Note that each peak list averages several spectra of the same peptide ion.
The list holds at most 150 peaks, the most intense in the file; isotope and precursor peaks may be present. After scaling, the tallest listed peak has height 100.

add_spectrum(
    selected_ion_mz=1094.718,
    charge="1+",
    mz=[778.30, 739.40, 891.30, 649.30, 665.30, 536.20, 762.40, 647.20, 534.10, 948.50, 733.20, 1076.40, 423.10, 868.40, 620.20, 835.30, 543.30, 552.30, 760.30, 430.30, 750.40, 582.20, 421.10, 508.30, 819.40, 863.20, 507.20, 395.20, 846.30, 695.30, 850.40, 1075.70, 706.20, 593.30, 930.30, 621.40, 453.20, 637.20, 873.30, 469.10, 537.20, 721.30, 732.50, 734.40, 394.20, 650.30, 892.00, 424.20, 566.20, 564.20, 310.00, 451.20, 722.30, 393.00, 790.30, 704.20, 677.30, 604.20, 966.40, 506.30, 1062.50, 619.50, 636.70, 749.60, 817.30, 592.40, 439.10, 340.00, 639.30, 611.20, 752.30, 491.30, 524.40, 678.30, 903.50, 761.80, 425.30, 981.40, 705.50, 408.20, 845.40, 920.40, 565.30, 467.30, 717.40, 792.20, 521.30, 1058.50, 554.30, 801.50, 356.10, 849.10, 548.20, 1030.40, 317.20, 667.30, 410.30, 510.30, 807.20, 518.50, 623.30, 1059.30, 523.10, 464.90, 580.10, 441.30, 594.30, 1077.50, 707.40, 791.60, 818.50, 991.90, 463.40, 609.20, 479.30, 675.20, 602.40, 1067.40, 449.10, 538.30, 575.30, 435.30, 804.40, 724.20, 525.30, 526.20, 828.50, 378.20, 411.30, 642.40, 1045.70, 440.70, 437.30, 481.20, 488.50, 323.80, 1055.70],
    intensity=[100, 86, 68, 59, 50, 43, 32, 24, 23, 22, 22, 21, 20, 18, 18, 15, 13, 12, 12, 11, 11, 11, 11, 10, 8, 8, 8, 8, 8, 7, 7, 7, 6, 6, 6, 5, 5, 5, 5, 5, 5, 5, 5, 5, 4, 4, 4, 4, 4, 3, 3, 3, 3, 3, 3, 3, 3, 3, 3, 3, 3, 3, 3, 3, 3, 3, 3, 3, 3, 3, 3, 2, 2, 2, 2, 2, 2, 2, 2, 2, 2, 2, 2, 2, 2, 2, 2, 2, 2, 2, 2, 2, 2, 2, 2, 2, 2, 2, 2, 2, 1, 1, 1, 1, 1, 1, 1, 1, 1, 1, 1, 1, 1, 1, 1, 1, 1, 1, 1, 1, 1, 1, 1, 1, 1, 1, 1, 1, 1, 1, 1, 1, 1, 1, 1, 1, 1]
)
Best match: LLEPVLLLGK - 99%
Backbone bonds with an ion: 7 of 9 | From protein: Small ribosomal subunit protein uS9 (Rps16, P62250)
Assignments: b7 (778.30), y7 (739.40), b8 (891.30), b6 (665.30), b6-H2O (647.20), b5-H2O (534.10), b9 (948.50), y8 (868.40), y5 (543.30), b5 (552.30), b7-H2O (760.30), y4 (430.30), a7 (750.40)

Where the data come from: The sample analysed here came from Rattus norvegicus. The peptide ions were fragmented by CID. The fragment scans are low resolution (about ±0.5 m/z).